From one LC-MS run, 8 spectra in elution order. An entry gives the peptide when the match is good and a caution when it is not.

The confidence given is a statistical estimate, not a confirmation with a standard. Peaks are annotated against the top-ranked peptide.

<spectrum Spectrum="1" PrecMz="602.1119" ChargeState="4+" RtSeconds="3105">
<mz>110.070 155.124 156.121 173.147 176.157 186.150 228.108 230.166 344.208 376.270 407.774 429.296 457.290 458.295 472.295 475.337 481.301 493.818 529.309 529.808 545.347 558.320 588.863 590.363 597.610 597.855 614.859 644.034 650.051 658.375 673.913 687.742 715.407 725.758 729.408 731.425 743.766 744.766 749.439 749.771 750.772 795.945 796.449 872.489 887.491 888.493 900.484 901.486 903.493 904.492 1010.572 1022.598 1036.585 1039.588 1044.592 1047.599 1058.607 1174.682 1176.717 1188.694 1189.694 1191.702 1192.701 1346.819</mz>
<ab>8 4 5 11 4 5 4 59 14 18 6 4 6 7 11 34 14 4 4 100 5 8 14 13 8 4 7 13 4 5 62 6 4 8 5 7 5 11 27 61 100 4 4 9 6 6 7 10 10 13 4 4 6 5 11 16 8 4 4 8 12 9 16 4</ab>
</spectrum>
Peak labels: 376.270 [y1 +K[TMT6plex]], 475.337 [y2 +V], 590.363 [y3 +D], 545.347 [y6^2 +AAK[TMT6plex]], 1176.717 [y7 +S], 588.863 [y7^2], 1346.819 [y9 +GI], 673.913 [y9^2], 731.425 [y10^2 +D], 795.945 [y11^2 +E], 650.051 [y12^3 +K[TMT6plex]], 687.742 [y13^3 +L], 344.208 [b1 +[TMT6plex]-N], 457.290 [b2 +L], 407.774 [b3^2 +K[TMT6plex]], 472.295 [b4^2 +E], 1058.607 [b5 +D], 529.808 [b5^2], 558.320 [b6^2 +G], 614.859 [b7^2 +I], 658.375 [b8^2 +S], 729.408 [b10^2 +AA], 644.034 [b12^3 +K[TMT6plex]D], 1022.598 [y13-NH3^2], 429.296 [a2], 597.610 [prec-NH3^4], 715.407 [internal LK[TMT6plex]ED], 230.166 [cleaved tag], 597.855 [prec-NH3^4 iso1], 796.449 [y11^2 iso1]
Best hit: [TMT6plex]-NLK[TMT6plex]EDGISAAK[TMT6plex]DVK[TMT6plex] at M+1
Confidence: secure, 99%
Also possible: nothing close
Molecular formula: C95[13C]16H190N22[15N]4O31
Order not shown by the fragments: none

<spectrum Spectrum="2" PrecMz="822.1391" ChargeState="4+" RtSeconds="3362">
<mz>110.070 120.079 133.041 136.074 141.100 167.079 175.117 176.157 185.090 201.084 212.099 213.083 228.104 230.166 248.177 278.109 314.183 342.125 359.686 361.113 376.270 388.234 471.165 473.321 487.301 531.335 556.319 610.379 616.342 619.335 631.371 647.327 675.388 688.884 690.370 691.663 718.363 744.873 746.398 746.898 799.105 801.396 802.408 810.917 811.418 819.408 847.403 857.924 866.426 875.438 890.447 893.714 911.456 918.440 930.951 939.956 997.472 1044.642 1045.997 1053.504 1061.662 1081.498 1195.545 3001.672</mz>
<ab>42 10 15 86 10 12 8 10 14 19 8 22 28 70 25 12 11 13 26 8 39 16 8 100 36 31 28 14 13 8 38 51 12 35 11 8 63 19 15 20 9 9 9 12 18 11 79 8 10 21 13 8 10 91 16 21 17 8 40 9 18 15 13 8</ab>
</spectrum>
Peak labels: 376.270 [y1 +K[TMT6plex]], 473.321 [y2 +P], 610.379 [y3 +H], 1061.662 [y7], 531.335 [y7^2], 631.371 [y9^2 +AE], 688.884 [y10^2 +D], 746.398 [y11^2 +D], 810.917 [y12^2 +E], 875.438 [y13^2 +E], 939.956 [y14^2 +E], 997.472 [y15^2 +D], 1045.997 [y16^2 +P], 388.234 [b2 +[TMT6plex]-AS], 487.301 [b3 +V], 647.327 [b4 +C[Carbamidomethyl]], 718.363 [b5 +A], 847.403 [b6 +E], 918.440 [b7 +A], 1081.498 [b8 +Y], 1195.545 [b9 +N], 1044.642 [y7-NH3], 802.408 [y12-NH3^2], 866.426 [y13-H2O^2], 930.951 [y14-H2O^2], 619.335 [a4], 690.370 [a5], 819.408 [a6], 890.447 [a7], 1053.504 [a8], 185.090 [internal PD-CO], 201.084 [internal AE], 212.099 [internal NP], 213.083 [internal PD], 278.109 [internal YN], 342.125 [internal PDE], 361.113 [internal C[Carbamidomethyl]AE], 471.165 [internal PDEE], 110.070 [imm. H], 133.041 [imm. C(cam)], 136.074 [imm. Y], 230.166 [cleaved tag], 746.898 [y11^2 iso1], 811.418 [y12^2 iso1]
Best hit: [TMT6plex]-ASVC[Carbamidomethyl]AEAYNPDEEEDDAES[Dehydrated]RIIHPK[TMT6plex]
Confidence: probable, 85%
Also possible: nothing close
Molecular formula: C134[13C]8H219N35[15N]2O50S
Precursor error: -11.8 ppm
Order not shown by the fragments: A1-S2, A17-E18, S19-I22

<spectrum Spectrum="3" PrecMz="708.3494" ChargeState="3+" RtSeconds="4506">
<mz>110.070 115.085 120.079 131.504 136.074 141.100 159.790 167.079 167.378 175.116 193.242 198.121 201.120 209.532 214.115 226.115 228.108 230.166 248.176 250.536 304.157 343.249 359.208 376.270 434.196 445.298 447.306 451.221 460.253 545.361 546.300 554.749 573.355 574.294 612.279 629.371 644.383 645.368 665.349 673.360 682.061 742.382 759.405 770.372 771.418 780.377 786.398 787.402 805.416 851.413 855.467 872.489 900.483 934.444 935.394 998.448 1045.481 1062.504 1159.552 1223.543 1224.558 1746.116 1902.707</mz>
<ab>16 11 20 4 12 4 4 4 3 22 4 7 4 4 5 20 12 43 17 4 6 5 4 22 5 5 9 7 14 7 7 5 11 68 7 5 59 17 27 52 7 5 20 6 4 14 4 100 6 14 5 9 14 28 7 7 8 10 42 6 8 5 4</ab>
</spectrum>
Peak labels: 175.116 [y1 +R], 304.157 [y2 +E], 451.221 [y3 +F], 226.115 [y3^2], 665.349 [y5 +TL], 780.377 [y6 +D], 851.413 [y7 +A], 998.448 [y8 +M[Oxidation]], 1223.543 [y10 +PQ], 612.279 [y10^2], 359.208 [b1 +[TMT6plex]-E], 460.253 [b2 +T], 574.294 [b3 +N], 673.360 [b4 +V], 787.402 [b5 +N], 900.483 [b6 +I], 434.196 [y3-NH3], 934.444 [y8-CH4SO], 1062.504 [y9-CH4SO], 554.749 [y9-H2O^2], 1159.552 [y10-CH4SO], 770.372 [b5-NH3], 546.300 [a3], 645.368 [a4], 759.405 [a5], 872.489 [a6], 214.115 [internal NV], 120.079 [imm. F], 230.166 [cleaved tag]
Best hit: [TMT6plex]-ETNVNIPQM[Oxidation]ADTLFER
Confidence: secure, 99%
Also possible: nothing close
Molecular formula: C88[13C]4H148N23[15N]O31S
Precursor error: -14.3 ppm
Order not shown by the fragments: P7-Q8, T12-L13

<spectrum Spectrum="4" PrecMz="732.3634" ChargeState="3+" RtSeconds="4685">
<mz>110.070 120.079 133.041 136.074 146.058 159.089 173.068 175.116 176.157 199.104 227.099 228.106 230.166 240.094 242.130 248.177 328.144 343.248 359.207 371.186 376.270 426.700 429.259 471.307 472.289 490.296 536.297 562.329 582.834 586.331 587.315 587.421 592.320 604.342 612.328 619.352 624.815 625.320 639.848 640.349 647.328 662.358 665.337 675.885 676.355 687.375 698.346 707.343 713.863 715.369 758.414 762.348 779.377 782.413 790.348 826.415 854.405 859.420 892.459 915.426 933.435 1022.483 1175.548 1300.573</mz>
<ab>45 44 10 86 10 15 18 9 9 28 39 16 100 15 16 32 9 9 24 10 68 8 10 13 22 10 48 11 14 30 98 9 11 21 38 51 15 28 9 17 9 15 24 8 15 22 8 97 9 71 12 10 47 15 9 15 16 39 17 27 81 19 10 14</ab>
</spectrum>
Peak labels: 376.270 [y1 +K[TMT6plex]], 562.329 [y3 +GE], 619.352 [y4 +G], 782.413 [y5 +Y], 343.248 [b1 +[TMT6plex]-I], 471.307 [b2 +Q], 586.331 [b3 +N[Deamidated]], 687.375 [b4 +T], 859.420 [b6 +GD], 1022.483 [b7 +Y], 1300.573 [b9 +YD], 136.074 [imm. Y], 230.166 [cleaved tag]
Best hit: [TMT6plex]-IQN[Deamidated]TGDYYDLYGGEK[TMT6plex]
Confidence: favoured, 75%
Also possible: [TMT6plex]-IQ[Deamidated]NTGDYYDLYGGEK[TMT6plex] - outside chance, 15%
Positional isomers that this scan does not fully resolve.

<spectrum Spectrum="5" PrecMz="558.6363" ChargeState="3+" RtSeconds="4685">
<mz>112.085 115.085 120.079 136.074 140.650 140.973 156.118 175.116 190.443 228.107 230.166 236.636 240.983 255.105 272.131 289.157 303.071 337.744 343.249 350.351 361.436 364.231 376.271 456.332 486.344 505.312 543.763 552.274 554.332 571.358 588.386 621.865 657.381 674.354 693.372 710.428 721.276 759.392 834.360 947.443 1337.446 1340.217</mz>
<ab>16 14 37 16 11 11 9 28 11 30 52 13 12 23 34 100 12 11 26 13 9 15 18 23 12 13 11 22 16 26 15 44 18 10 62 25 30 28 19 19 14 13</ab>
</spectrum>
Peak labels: 175.116 [y1 +R], 289.157 [y2 +N], 721.276 [y6], 834.360 [y7 +L], 947.443 [y8 +L], 552.274 [y9^2 +R], 343.249 [b1 +[TMT6plex]-I], 456.332 [b2 +L], 571.358 [b3 +D], 364.231 [b4^2 +R], 554.332 [b8^2], 693.372 [b10^2 +YD], 272.131 [y2-NH3], 543.763 [y9-NH3^2], 710.428 [b4-NH3], 112.085 [imm. R-NH3], 136.074 [imm. Y], 230.166 [cleaved tag]
Best hit: [TMT6plex]-ILDRLLD[Dehydrated]GYDNR
Confidence: favoured, 75%
Also possible: [TMT6plex]-ILDRLLDGYD[Dehydrated]NR - outside chance, 15%
Positional isomers that this scan does not fully resolve.

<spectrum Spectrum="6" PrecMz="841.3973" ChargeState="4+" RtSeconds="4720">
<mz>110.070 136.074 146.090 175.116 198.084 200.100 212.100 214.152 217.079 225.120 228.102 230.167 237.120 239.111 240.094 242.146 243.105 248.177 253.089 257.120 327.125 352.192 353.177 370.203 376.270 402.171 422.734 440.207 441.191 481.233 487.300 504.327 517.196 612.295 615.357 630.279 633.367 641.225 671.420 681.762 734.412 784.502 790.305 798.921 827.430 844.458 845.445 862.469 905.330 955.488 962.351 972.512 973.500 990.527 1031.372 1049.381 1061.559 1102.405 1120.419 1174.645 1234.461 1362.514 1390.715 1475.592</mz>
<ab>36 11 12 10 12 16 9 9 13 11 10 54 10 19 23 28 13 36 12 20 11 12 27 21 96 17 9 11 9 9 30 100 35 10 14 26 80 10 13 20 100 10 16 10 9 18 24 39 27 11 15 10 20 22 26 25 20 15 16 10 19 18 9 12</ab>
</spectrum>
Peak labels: 376.270 [y1 +K[TMT6plex]], 504.327 [y2 +Q], 633.367 [y3 +E], 734.412 [y4 +T], 862.469 [y5 +Q], 990.527 [y6 +Q], 1061.559 [y7 +A], 1174.645 [y8 +L], 1390.715 [y10 +SE], 402.171 [b3 +TYH], 517.196 [b4 +D], 630.279 [b5 +L], 790.305 [b6 +C[Carbamidomethyl]], 905.330 [b7 +D], 962.351 [b8 +G], 1049.381 [b9 +S], 1120.419 [b10 +A], 1234.461 [b11 +N], 1362.514 [b12 +Q], 681.762 [b12^2], 1475.592 [b13 +L], 487.300 [y2-NH3], 615.357 [y3-H2O], 844.458 [y5-H2O], 845.445 [y5-NH3], 422.734 [y5-H2O^2], 972.512 [y6-H2O], 973.500 [y6-NH3], 1031.372 [b9-H2O], 1102.405 [b10-H2O], 237.120 [a2], 200.100 [internal AQ], 214.152 [internal QL-CO], 217.079 [internal SE], 242.146 [internal QL], 243.105 [internal NQ], 253.089 [internal HD], 257.120 [internal QQ], 370.203 [internal QLQ], 110.070 [imm. H], 136.074 [imm. Y], 230.167 [cleaved tag]
Best hit: TYHDLC[Carbamidomethyl]DGSANQLQQLQSELAQQTEQK[TMT6plex]
Confidence: secure, 99%
Also possible: nothing close
Molecular formula: C137[13C]4H225N40[15N]O52S
Precursor error: -13.3 ppm
Order not shown by the fragments: T1-H3, Q14-Q17, S18-E19

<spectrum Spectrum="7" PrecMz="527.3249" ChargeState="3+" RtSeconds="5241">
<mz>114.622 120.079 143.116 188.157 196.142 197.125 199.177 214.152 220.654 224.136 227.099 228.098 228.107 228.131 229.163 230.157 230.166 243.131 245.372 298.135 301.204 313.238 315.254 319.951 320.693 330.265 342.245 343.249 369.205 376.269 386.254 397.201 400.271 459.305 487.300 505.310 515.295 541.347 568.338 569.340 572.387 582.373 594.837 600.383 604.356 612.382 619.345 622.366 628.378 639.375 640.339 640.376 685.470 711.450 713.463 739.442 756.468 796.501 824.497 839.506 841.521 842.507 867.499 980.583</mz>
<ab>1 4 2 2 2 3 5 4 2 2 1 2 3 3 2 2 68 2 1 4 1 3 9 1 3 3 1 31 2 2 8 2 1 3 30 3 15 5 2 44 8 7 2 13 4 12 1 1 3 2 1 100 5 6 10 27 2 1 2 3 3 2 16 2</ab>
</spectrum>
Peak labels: 376.269 [y1 +K[TMT6plex]], 487.300 [y2 +E[Dehydrated]], 600.383 [y3 +I], 713.463 [y4 +L], 841.521 [y5 +Q], 343.249 [b1 +[TMT6plex]-L], 569.340 [b3 +PE], 640.376 [b4 +A], 739.442 [b5 +V], 867.499 [b6 +Q], 980.583 [b7 +L], 582.373 [y3-H2O], 824.497 [y5-NH3], 622.366 [b4-H2O], 315.254 [a1], 541.347 [a3], 612.382 [a4], 711.450 [a5], 839.506 [a6], 227.099 [internal PE], 228.131 [internal VQ], 298.135 [internal PEA], 397.201 [internal PEAV], 230.166 [cleaved tag]
Best hit: [TMT6plex]-LPEAVQLIE[Dehydrated]K[TMT6plex]
Confidence: probable, 85%
Also possible: nothing close
Molecular formula: C68[13C]8H128N14[15N]2O19
Precursor error: -14.0 ppm
Order not shown by the fragments: P2-E3

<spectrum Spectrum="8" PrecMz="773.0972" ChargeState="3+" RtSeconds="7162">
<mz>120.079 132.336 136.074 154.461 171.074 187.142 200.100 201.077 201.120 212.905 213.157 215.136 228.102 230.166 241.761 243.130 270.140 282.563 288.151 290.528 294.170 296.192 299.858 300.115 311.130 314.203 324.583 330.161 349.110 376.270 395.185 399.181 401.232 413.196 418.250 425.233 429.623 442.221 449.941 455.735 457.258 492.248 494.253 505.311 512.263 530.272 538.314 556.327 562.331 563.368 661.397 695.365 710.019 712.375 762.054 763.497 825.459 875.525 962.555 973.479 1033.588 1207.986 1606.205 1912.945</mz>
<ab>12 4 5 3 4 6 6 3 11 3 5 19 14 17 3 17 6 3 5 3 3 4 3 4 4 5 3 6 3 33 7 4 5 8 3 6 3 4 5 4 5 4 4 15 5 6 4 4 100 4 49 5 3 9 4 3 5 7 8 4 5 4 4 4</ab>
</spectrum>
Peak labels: 376.270 [y1 +K[TMT6plex]], 505.311 [y2 +E], 562.331 [y3 +G], 661.397 [y4 +V], 875.525 [y6 +TL], 962.555 [y7 +S], 1033.588 [y8 +A], 243.130 [b2 +LE], 330.161 [b3 +S], 530.272 [b5 +TV], 413.196 [b4-H2O], 512.263 [b5-H2O], 712.375 [b7-H2O], 825.459 [b8-H2O], 215.136 [a2], 200.100 [internal AQ], 201.120 [internal TV], 213.157 [internal VL], 270.140 [internal STV-H2O], 288.151 [internal STV], 296.192 [internal TVL-H2O], 314.203 [internal TVL], 401.232 [internal STVL], 442.221 [internal LEAQ], 230.166 [cleaved tag]
Best hit: LESTVLSILEAQASTLVGEK[TMT6plex]
Confidence: probable, 90%
Also possible: nothing close
Molecular formula: C99[13C]4H178N23[15N]O35
Precursor error: -12.6 ppm
Order not shown by the fragments: L1-E2, T4-V5, L6-Q12, T15-L16

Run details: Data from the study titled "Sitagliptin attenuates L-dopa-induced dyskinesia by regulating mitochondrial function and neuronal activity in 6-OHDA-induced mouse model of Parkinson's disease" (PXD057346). The sample is from Mus musculus. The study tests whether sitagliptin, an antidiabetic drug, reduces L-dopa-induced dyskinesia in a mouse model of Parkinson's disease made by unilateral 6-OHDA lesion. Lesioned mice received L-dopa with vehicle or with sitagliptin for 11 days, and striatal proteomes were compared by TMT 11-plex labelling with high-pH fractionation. Enzyme: trypsin. Spectra from Orbitrap Exploris 240, fragmentation method HCD.